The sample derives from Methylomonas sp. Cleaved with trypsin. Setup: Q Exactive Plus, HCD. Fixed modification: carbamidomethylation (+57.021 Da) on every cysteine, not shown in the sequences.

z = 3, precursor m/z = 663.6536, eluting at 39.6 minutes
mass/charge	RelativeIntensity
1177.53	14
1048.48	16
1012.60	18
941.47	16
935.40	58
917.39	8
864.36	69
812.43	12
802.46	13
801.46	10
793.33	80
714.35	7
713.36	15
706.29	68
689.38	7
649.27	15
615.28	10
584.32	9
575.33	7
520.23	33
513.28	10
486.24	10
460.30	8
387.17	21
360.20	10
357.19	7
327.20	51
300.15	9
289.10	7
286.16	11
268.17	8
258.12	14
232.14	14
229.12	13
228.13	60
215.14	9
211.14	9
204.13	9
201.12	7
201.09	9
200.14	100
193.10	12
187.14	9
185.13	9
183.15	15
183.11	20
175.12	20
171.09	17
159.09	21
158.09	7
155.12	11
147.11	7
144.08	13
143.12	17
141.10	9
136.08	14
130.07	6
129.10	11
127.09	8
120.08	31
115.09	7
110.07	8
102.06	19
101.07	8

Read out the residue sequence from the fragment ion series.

With m/z 663.6536 and charge 3+, the precursor has a neutral mass of 1987.939 Da.

y ions: C-terminus first, starting mass water plus a proton (19.018):
y1 175.12: +156.10 = R
y2 232.14: +57.02 = G
y3 360.20: +128.06 = Q
y4 520.23: +160.03 = C(+57.02)
y5 649.27: +129.04 = E
y6 706.29: +57.02 = G
y7 793.33: +87.04 = S
y8 864.36: +71.03 = A
y9 935.40: +71.04 = A
y10 1048.48: +113.08 = L/I
y11 1177.53: +129.05 = E
The last y ion falls 811.42 short of MH+, which corresponds to a gap of unknown composition

b ladder, read from the N-terminal end, beginning with a proton (1.007):
b2 228.13: +227.12 = possibly A + R, or L/I + N, or Q + V (order not shown)
b3 327.20: +99.07 = V
b4 513.28: +186.08 = W
b5 584.32: +71.04 = A
b6 713.36: +129.04 = E
b7 812.43: +99.07 = V
b8 941.47: +129.04 = E

Combined: (227.12 Da)VWAEVELAASGECQGR. These steps give only the mass of each gap. Each L may be isoleucine.

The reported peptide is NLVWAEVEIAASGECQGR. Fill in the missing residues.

227.12 Da is NL, whose residues add up to 227.127.
Whole peptide: calculated 1987.942 Da, measured 1987.939.

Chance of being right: 0.99
Peaks accounted for: 200.14 a2, 793.33 y7, 864.36 y8, 706.29 y6, 228.13 b2, 935.40 y9, 327.20 b3, 520.23 y4, 387.17 int. WAE, 159.09 imm W, 175.12 y1, 102.06 imm E, 1048.48 y10, 941.47 b8, 649.27 y5, 713.36 b6, 232.14 y2, 258.12 int. WA, 1177.53 y11, 229.12 int. EV, 812.43 b7, 286.16 int. VW, 486.24 int. VWAE, 360.20 y3, 513.28 b4, 300.15 int. AEV, 584.32 b5, 201.09 int. AE, 185.13 int. IA, 101.07 imm Q, 917.39 y9-H2O, 289.10 int. CQ, 357.19 int. VWA, 158.09 y1-NH3, 201.12 int. EV-CO